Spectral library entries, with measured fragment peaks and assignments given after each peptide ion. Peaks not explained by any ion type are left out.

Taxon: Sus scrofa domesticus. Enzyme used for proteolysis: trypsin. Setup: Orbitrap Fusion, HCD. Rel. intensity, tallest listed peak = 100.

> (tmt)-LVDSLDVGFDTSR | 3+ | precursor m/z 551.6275
120.081 67 imm F
158.092 7 y1-17
173.128 7 int(SL-28)
175.119 26 y1
201.123 12 int(SL)
229.118 15 int(LD)
230.170 66 intact tag
245.125 15 y2-17
315.259 17 a1
343.254 31 b1
363.198 58 y3
442.322 25 b2
478.225 23 y4
557.349 74 b3
616.387 8 a4
625.293 23 y5
626.369 36 b4-18
644.380 83 b4
682.314 100 y6
729.466 8 a5
757.462 15 b5
781.382 20 y7
872.490 93 b6
896.409 17 y8
How sure: very strong

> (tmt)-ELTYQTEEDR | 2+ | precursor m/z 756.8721
102.055 7 imm E
136.075 13 imm Y
157.108 4 y1-18
158.092 6 y1-17
175.118 100 y1
230.170 60 intact tag
231.098 7 int(TE)
273.119 8 y2-17
290.145 43 y2
331.217 22 a1
359.212 51 b1
419.188 17 y3
444.301 9 a2
472.296 29 b2
573.344 42 b3
708.410 7 a4
718.394 9 b4-18
736.407 23 b4
747.869 16 parent-18^2
836.470 8 a5
864.463 24 b5
940.397 10 y7
965.510 10 b6
1041.446 18 y8
1094.556 9 b7
1154.524 20 y9
1338.620 10 b9
How sure: very strong